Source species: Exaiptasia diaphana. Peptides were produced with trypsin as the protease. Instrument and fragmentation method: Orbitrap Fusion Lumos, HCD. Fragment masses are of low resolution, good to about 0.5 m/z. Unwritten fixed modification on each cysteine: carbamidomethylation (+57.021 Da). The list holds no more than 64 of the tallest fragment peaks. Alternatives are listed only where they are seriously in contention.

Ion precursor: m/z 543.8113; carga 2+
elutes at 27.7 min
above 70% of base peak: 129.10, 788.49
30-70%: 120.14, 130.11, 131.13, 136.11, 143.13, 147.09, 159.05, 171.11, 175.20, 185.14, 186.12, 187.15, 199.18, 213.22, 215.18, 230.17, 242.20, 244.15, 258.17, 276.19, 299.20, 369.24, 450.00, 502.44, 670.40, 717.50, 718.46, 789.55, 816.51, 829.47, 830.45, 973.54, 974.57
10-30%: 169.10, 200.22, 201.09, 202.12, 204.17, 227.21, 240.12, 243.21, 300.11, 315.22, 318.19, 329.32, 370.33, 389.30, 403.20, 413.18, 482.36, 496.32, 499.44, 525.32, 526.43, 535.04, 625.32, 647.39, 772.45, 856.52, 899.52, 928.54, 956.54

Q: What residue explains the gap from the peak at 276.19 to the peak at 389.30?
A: That is a gap of 113.11, so it matches leucine or isoleucine (L/I) (residue mass 113.08).

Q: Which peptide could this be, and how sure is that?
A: {"LGQASQLLEK": 0.99}

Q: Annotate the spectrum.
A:
129.10 → y(1)-H2O
143.13 → a(2)
147.09 → y(1)
171.11 → b(2)
276.19 → y(2)
299.20 → b(3)
389.30 → y(3)
502.44 → y(4)
535.04 → precursor-H2O^2+
717.50 → y(6)
718.46 → y(6) isotope
788.49 → y(7)
789.55 → y(7) isotope
899.52 → y(8)-NH3
956.54 → y(9)-NH3
973.54 → y(9)
974.57 → y(9) isotope

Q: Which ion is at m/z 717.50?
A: Peak m/z 717.50 -> y(6): the last 6 residues (SQLLEK), charge 1+.